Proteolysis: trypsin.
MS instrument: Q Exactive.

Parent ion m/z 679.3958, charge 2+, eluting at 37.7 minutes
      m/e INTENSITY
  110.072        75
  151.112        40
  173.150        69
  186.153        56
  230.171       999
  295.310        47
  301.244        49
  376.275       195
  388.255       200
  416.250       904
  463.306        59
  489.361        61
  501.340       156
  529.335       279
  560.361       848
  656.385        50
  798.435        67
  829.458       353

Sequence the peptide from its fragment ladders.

The precursor, m/z 679.3958 with charge state 2+, has neutral mass 1356.777 Da.

y-ion series, C-terminus onward, starting at 19.018 (water plus a proton):
y1 376.275: +357.257 = K(+229.16)
y2 463.306: +87.031 = S
y3 560.361: +97.055 = P
y? 829.458: +269.097 = an unassigned stretch
Spacing between the final y ion and MH+: 528.33 = possibly L/I + W, after taking off the terminal +229.16

With a proton (1.007) as the starting point, the b ladder from the N-terminus reads:
b1 416.250: +415.243 = W with the terminal +229.16
b2 529.335: +113.085 = L/I
b? 798.435: +269.100 = an unassigned stretch
End of the b ladder to MH+ - H2O: 541.34 = an unassigned stretch

Partial sequence: (+229.16)-WL(269.100 Da)PSK(+229.16). Read L as L or I.

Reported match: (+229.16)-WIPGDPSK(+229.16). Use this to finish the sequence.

PGD accounts for the 269.100 gap (calc. 269.101).
Whole peptide: calculated 1356.781 Da, measured 1356.777.

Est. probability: 0.99
Peak identities:
* 376.275 = y(1)
* 463.306 = y(2)
* 560.361 = y(3)
* 829.458 = y(6)
* 416.250 = b(1)
* 529.335 = b(2)
* 798.435 = b(5)
* 388.255 = a(1)
* 501.340 = a(2)
* 230.171 = whole tag